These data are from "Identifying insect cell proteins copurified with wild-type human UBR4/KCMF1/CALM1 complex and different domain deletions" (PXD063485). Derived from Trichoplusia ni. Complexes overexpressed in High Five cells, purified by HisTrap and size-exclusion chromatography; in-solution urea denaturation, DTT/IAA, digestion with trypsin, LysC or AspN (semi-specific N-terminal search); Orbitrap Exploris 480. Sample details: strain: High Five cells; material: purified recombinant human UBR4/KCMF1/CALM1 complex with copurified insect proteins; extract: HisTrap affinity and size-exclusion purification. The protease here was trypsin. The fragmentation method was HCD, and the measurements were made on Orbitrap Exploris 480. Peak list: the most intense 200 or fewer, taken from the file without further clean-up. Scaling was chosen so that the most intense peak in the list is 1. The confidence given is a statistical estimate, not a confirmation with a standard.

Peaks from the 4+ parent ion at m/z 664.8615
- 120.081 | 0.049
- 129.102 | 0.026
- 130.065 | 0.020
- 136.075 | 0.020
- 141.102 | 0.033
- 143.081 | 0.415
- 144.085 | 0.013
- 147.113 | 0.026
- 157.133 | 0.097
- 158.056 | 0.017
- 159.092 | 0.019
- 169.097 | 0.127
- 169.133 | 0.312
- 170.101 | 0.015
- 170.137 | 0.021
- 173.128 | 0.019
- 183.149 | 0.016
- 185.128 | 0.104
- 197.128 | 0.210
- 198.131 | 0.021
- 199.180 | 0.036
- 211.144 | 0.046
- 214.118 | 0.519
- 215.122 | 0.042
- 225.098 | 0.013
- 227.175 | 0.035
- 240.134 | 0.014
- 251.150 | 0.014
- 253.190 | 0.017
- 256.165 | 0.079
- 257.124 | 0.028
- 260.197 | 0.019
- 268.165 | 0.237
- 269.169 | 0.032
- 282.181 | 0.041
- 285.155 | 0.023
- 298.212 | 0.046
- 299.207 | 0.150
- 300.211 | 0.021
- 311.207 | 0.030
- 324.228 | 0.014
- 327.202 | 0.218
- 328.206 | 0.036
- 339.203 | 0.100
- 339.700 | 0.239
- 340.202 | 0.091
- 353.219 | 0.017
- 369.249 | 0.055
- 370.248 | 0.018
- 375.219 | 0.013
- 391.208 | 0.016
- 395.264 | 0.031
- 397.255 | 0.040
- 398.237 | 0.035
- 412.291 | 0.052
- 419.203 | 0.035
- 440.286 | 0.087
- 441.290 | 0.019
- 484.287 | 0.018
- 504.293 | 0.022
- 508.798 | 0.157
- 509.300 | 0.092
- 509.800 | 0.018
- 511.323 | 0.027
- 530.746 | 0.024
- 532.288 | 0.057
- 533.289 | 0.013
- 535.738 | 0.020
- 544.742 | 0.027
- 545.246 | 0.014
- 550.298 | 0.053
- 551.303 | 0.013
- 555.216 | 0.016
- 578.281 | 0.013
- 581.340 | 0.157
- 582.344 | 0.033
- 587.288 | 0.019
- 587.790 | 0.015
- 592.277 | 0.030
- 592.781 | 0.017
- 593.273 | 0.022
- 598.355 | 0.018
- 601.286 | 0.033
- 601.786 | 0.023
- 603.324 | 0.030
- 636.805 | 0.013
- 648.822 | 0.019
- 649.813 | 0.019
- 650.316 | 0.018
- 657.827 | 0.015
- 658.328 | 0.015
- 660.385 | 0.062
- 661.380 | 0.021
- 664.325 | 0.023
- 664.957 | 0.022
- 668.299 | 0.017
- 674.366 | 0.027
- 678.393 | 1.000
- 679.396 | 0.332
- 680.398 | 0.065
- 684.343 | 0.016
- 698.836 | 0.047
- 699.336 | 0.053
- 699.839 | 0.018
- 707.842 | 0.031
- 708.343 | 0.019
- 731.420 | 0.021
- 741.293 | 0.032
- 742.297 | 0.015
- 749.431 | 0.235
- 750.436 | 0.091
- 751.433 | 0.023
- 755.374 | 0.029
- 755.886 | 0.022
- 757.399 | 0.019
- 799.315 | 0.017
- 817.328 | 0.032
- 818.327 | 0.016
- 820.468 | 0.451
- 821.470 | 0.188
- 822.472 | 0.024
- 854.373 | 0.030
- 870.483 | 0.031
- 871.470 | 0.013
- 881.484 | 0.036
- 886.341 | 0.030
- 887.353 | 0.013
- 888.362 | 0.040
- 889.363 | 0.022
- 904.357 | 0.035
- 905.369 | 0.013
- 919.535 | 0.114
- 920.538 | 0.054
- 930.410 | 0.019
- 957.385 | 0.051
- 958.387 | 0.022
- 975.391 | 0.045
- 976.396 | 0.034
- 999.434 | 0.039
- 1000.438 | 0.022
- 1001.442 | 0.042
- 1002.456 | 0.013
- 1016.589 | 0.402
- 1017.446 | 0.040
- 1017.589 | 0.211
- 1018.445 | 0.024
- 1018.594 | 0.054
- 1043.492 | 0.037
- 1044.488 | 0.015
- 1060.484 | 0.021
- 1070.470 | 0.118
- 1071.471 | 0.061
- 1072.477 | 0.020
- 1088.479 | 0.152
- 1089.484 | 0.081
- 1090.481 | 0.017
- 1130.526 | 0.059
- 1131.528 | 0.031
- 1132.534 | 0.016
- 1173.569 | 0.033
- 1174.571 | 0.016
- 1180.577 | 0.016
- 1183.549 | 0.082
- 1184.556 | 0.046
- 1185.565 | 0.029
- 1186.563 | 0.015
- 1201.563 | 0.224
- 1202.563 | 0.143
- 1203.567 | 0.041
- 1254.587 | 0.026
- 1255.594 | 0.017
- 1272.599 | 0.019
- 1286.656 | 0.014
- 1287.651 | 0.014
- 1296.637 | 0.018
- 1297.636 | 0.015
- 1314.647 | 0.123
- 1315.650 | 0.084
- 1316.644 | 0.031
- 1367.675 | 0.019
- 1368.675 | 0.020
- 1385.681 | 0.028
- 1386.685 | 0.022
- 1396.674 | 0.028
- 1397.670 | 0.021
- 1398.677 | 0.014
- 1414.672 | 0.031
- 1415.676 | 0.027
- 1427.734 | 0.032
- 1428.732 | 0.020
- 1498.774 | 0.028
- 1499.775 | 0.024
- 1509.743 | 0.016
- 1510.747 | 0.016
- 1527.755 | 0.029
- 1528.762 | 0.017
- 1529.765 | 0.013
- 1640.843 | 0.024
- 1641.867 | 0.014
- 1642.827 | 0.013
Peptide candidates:
* AAALLASGDSHWFSLLPVAAPPSHLK (prob. 99%)
Precursor error: -0.2 ppm
Explained intensity: 70%
Bond coverage: 19 of 25
Source protein: Conserved oligomeric Golgi complex subunit 1 (LOC113503349, A0A7E5WK17)
Location: 856-881
Taxon: Trichoplusia ni
Stretches of unproven order: G8-W12, F13-S14
Labelled peaks: y1 = 147.11 | y2 = 260.20 | y3 = 397.26 | y4 = 484.29 | y5 = 581.34 | y6 = 678.39 | y6^2 = 339.70 | y7 = 749.43 | y7^2 = 375.22 | y8 = 820.47 | y9 = 919.54 | y10 = 1016.59 | y10^2 = 508.80 | b2 = 143.08 | b3 = 214.12 | b4 = 327.20 | b5 = 440.29 | b6 = 511.32 | b7 = 598.36 | b12 = 1180.58 | b14 = 1414.67 | b14^2 = 707.84 | b15 = 1527.76 | b16 = 1640.84 | y1-H2O = 129.10 | y6-H2O = 660.39 | y7-H2O = 731.42 | b14-H2O = 1396.67 | b14-H2O^2 = 698.84 | b15-H2O = 1509.74 | b15-H2O^2 = 755.37 | a4 = 299.21 | a5 = 412.29 | a14 = 1386.69 | int(AP-CO) = 141.10 | int(AL-CO) = 157.13 | int(AP) = 169.10 | int(PV-CO) = 169.13 | int(LP-CO) = 183.15 | int(AL) = 185.13 | int(PV) = 197.13 | int(LL-CO) = 199.18 | int(LP) = 211.14 | int(SH) = 225.10 | int(LL) = 227.18 | int(AAP) = 240.13 | int(HL) = 251.15 | int(AAL) = 256.17 | int(PVA) = 268.17 | int(ALL) = 298.21 | int(LLP) = 324.23 | int(PVAA) = 339.20 | int(AALL) = 369.25 | int(PPSH) = 419.20 | int(PPSHL) = 532.29 | imm(F) = 120.08 | imm(W) = 159.09 | b2+i = 144.09 | int(AP)+i = 170.10 | int(PV-CO)+i = 170.14 | int(PV)+i = 198.13 | b3+i = 215.12 | int(PVA)+i = 269.17 | a4+i = 300.21 | b4+i = 328.21 | y6^2+i = 340.20 | b5+i = 441.29 | y10^2+i = 509.30 | y10^2+2i = 509.80 | int(PPSHL)+i = 533.29 | y5+i = 582.34 | y6+i = 679.40 | y6+2i = 680.40 | b14-H2O^2+i = 699.34 | b14-H2O^2+2i = 699.84 | b14^2+i = 708.34 | y7+i = 750.44 | y7+2i = 751.43 | y8+i = 821.47 | y8+2i = 822.47 | y9+i = 920.54 | y10+i = 1017.59 | y10+2i = 1018.59 | b14-H2O+i = 1397.67 | b14-H2O+2i = 1398.68 | b14+i = 1415.68 | b15-H2O+i = 1510.75 | b15+i = 1528.76 | b15+2i = 1529.77